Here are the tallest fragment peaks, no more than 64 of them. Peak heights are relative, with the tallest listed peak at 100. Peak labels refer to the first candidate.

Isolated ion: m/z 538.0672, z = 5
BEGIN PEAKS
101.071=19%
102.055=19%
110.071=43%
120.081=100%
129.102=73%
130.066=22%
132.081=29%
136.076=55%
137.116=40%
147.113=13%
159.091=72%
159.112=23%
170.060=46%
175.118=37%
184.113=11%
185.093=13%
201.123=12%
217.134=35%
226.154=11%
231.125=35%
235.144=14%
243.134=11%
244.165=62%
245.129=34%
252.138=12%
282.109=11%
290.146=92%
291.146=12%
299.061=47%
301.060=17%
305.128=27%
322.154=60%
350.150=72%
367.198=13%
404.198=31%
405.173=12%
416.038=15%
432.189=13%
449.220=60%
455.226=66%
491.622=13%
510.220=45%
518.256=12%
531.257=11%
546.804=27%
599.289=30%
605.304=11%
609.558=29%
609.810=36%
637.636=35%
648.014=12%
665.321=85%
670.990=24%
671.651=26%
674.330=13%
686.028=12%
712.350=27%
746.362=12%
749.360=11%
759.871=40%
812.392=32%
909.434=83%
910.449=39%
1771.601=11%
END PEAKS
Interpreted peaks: 175.118 is y1 | 290.146 is y2 | 405.173 is y3 | 518.256 is y4 | 665.321 is y5 | 812.392 is y6 | 909.434 is y7 | 455.226 is y7++ | 746.362 is y17+++ | 350.150 is b2 | 449.220 is b3 | 674.330 is b15+++ | 322.154 is a2 | 217.134 is internal-PF-CO | 245.129 is internal-PF | 101.071 is Q immonium | 110.071 is H immonium | 120.081 is F immonium | 136.076 is Y immonium | 159.091 is W immonium
Ranked matches:
1. WYVVQTNYDRWKHPFFLDDR as its M+1 isotope | 0.80
2. WYVVQTN[Deamidated]YDRWKHPFFLDDR | 0.05
Source protein: Acid ceramidase (ASAH1, Q13510)
Taxon: Homo sapiens
Observed mass: 2685.300 Da (M+1 peak)

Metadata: Biological source: Homo sapiens. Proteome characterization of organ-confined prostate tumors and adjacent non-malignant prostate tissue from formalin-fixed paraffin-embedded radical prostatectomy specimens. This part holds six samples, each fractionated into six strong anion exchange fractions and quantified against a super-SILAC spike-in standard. Conditions of this sample: material: prostate tissue, FFPE radical prostatectomy; extract: whole cell protein extract, FASP digest; method: super-SILAC spike-in, SAX fractionation, Q Exactive. The proteins had been digested by trypsin. These are HCD spectra.